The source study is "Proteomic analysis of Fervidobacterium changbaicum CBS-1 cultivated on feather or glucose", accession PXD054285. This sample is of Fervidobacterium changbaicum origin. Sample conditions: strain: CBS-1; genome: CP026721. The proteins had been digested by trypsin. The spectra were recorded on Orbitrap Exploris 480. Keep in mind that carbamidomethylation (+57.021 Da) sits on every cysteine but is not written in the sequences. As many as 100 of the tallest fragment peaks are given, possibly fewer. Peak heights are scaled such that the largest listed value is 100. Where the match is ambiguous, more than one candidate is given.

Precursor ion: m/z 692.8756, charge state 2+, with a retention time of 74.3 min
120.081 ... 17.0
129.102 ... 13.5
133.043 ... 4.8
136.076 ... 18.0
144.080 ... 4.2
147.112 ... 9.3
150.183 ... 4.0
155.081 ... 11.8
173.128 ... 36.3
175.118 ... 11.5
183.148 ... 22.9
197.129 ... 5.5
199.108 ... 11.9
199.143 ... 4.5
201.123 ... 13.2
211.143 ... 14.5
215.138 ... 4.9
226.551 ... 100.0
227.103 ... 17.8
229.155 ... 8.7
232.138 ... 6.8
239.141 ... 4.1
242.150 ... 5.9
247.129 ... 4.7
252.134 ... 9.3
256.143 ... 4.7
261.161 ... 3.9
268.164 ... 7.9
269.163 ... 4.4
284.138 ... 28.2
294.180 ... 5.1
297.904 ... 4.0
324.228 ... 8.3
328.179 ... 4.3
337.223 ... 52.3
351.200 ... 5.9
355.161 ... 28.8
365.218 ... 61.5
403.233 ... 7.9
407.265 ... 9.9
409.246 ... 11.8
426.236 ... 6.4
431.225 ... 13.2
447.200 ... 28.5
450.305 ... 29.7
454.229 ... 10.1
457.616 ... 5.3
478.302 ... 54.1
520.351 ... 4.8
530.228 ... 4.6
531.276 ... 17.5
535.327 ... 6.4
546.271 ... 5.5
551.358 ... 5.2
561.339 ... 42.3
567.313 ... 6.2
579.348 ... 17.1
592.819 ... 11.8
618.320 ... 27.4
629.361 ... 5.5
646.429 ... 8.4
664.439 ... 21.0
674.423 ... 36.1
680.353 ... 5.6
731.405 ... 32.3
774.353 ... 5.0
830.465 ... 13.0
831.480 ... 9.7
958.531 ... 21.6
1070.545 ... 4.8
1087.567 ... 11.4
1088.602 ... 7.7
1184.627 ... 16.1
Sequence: SIPEQVISGIEGR, high
Modifications: none | Elemental formula: C59H101N17O21 | Monoisotopic mass: 1383.7358 Da | Precursor error: +0.6 ppm | Intensity explained: 19% | Backbone bonds with an ion: 8 of 12 | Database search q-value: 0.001 | Protein match: 33 kDa chaperonin (hslO, A0ABX5QTH4) | Position in protein: 181-193 | Protein's organism: Fervidobacterium changbaicum | Residues whose order the peaks leave open: S1-I2, S8-E11
Peak assignments: 175.118 -> y1 +R, 232.138 -> y2 +G, 618.320 -> y6, 731.405 -> y7 +I, 830.465 -> y8 +V, 958.531 -> y9 +Q, 1087.567 -> y10 +E, 1184.627 -> y11 +P, 592.819 -> y11^2, 201.123 -> b2 +SI, 1070.545 -> y10-NH3, 173.128 -> a2